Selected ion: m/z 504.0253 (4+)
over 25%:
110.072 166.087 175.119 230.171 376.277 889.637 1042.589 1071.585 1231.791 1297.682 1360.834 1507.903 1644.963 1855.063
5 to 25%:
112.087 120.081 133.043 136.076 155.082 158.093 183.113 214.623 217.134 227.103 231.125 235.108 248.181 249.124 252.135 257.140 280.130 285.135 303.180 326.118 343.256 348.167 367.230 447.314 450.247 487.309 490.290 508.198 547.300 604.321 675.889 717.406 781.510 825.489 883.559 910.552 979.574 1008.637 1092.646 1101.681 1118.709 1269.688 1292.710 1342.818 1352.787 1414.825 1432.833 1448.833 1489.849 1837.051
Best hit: [TMT6plex]-HGK[TMT6plex]EC[Carbamidomethyl]PEIGPFAGR
Reliability: very high, 99%
Other contenders: none close
Chemical formula: C83[13C]8H143N23[15N]2O24S | Calculated monoisotopic mass: 2012.0668 Da | Error: +2.6 ppm | Backbone bonds with an ion: 9 of 13 | From protein: Biorientation of chromosomes in cell division protein 1-like 1 (BOD1L1, Q8NFC6) | Protein positions: 2434-2447 | Taxon: Homo sapiens
Fragment assignments:
ion	m/z
y1	175.119
y3	303.180
y4	450.247
y5	547.300
y6	604.321
y7	717.406
b1	367.230
b3	781.510
b4	910.552
y1-NH3	158.093
imm(H)	110.072
imm(R-NH3)	112.087
imm(F)	120.081
imm(C(cam))	133.043
intact tag	230.171

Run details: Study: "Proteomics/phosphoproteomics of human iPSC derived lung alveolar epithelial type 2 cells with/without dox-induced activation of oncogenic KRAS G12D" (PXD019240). The sample comes from Homo sapiens. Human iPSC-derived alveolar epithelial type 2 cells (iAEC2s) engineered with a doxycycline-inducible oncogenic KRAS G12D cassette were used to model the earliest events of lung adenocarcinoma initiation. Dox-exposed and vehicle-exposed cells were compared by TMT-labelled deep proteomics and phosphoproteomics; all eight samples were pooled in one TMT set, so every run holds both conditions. The sample: strain: iPSC line with NKX2-1 GFP and SFTPC tdTomato reporters; material: iPSC-derived alveolar epithelial type 2 cells; genotype: doxycycline-inducible KRAS G12D in AAVS1; extract: whole proteome; tmt mix: doxycycline vs vehicle. Digestion enzyme: trypsin. Spectra from Q Exactive HF-X. Note that fragments of known charge are reported as if singly charged.